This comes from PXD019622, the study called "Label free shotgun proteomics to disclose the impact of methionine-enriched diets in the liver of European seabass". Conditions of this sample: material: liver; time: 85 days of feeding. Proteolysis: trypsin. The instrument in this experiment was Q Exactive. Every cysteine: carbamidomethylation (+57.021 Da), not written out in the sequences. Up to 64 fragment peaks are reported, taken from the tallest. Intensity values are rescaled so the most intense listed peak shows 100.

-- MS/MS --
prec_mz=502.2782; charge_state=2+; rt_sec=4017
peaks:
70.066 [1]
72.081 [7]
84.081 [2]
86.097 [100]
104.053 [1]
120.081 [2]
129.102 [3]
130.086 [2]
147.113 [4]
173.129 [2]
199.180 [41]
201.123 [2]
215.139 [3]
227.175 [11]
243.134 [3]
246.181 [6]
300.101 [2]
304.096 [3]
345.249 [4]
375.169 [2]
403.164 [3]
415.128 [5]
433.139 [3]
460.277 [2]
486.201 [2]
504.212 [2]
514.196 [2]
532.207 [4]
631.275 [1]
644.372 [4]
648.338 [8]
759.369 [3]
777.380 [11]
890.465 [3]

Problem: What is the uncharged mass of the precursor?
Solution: The expression (m/z − 1.00728) × 2 evaluates to 1002.542 Da.

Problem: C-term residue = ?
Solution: K, lysine.

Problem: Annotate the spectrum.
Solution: 147.113: y1 | 246.181: y2 | 345.249: y3 | 460.277: y4 | 648.338: y6 | 777.380: y7 | 890.465: y8 | 227.175: b2 | 129.102: y1-18 | 130.086: y1-17 | 759.369: y7-18 | 199.180: a2 | 215.139: int LE-28 | 243.134: int LE | 304.096: int GMD | 403.164: int GMDV | 433.139: int EGMD | 72.081: imm(V) | 84.081: imm(K-17) | 86.097: imm(L/I) | 104.053: imm(M)

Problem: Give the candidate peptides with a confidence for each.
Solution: ILEGMDVVK, high

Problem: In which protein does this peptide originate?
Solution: Peptidyl-prolyl cis-trans isomerase (ppib, A0A8P4KK39), residues 172 to 180.

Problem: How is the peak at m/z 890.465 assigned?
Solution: The peak at m/z 890.465 comes from y8, that is, the last 8 residues (LEGMDVVK), charge 1+.

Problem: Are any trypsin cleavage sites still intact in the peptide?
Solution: No missed sites.